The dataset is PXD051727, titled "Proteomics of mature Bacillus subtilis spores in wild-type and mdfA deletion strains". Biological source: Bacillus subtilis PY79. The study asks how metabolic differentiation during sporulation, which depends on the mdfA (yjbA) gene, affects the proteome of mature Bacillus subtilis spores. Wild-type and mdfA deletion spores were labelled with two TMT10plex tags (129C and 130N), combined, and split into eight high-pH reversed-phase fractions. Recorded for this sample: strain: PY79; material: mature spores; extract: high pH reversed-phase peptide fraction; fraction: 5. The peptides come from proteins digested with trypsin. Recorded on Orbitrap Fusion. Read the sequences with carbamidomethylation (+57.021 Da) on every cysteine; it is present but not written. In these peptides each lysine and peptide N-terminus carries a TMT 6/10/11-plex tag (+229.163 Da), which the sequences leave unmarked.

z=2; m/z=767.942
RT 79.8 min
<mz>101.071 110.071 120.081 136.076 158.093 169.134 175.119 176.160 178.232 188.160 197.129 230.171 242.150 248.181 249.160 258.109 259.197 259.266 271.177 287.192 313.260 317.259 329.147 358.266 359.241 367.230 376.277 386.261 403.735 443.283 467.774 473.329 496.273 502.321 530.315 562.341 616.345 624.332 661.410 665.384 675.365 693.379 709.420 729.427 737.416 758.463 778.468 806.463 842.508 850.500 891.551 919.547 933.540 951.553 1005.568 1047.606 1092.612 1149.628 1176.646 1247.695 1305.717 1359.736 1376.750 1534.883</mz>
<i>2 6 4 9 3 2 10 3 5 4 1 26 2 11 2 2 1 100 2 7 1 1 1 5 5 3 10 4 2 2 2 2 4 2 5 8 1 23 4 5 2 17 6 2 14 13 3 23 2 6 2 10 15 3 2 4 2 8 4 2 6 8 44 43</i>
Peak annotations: 175.119 y1 +R, 359.241 y3 +AL, 616.345 y5 +QE, 729.427 y6 +L, 842.508 y7 +L, 1005.568 y8 +Y, 1092.612 y9 +S, 1149.628 y10 +G, 287.192 b1 +G, 386.261 b2 +V, 443.283 b3 +G, 530.315 b4 +S, 693.379 b5 +Y, 806.463 b6 +L, 919.547 b7 +L, 1047.606 b8 +Q, 1176.646 b9 +E, 1247.695 b10 +A, 158.093 y1-NH3, 271.177 y2-NH3, 675.365 b5-H2O, 259.197 a1, 358.266 a2, 502.321 a4, 665.384 a5, 778.468 a6, 891.551 a7, 1534.883 precursor, 329.147 internal-QEA, 101.071 Imm-Q, 136.076 Imm-Y, 230.171 tag ion
Match: GVGSYLLQEALR, 99%
Molecular formula: C66[13C]4H116N17[15N]O20
Monoisotopic mass: 1533.8718 Da
Matched intensity: 40%
Bond coverage: 11 of 11
Organism: Bacillus subtilis
Precursor neutral mass: 1533.869 Da
Likely also present: HEQILTYIDSLPVGEK/3 at m/z 767.44, with 376.277 y1, 496.273 b2, 562.341 y3, 624.332 b3, 661.410 y4, 737.416 b4, 758.463 y5, 850.500 b5, 951.553 b6